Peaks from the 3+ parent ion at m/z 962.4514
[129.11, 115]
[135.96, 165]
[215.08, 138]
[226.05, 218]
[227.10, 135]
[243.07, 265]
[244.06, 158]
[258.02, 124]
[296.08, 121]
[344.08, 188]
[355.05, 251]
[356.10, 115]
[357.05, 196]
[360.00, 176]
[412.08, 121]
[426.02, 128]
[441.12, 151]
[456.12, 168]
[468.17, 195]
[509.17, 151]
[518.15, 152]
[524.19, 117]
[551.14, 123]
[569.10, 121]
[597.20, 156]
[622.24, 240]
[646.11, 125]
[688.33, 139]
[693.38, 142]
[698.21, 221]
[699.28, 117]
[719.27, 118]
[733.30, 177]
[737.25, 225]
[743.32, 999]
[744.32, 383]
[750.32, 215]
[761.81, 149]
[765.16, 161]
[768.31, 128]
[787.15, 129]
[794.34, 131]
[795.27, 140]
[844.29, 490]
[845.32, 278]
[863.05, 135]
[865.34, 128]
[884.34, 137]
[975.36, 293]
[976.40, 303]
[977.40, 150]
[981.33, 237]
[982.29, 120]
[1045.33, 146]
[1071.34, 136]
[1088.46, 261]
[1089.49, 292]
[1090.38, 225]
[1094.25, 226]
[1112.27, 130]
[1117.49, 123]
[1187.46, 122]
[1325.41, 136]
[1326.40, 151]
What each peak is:
* 518.15 = y4
* 646.11 = y5 +Q
* 743.32 = y6 +P
* 844.29 = y7 +T
* 975.36 = y8 +M
* 1088.46 = y9 +L
* 1187.46 = y10 +V
* 243.07 = b2 +LE
* 357.05 = b3 +N
* 551.14 = b5 +PP
* 622.24 = b6 +A
* 750.32 = b7 +Q
* 865.34 = b8 +D
* 258.02 = y2-H2O
* 733.30 = b7-NH3
* 215.08 = a2
* 744.32 = y6 isotope
* 845.32 = y7 isotope
Likeliest peptide: LENPPAQDIDEDMETVLMTPQELEK
Assignment confidence: very strong, 99%
Modifications: none
Molecular formula: C122H197N29O47S2
Precursor error: -1.2 ppm
Explained intensity: 39%
Cleavages seen: 13 of 24
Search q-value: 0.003
Residues whose order the peaks leave open: L1-E2, I9-T15, E22-K25

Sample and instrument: Sample source (organism): Trichodesmium erythraeum IMS101. Recorded for this sample: strain: IMS101. Digestion enzyme: trypsin. What were the spectra measured on? Orbitrap Fusion. Fragments were measured at unit resolution, so match them within 0.5 m/z.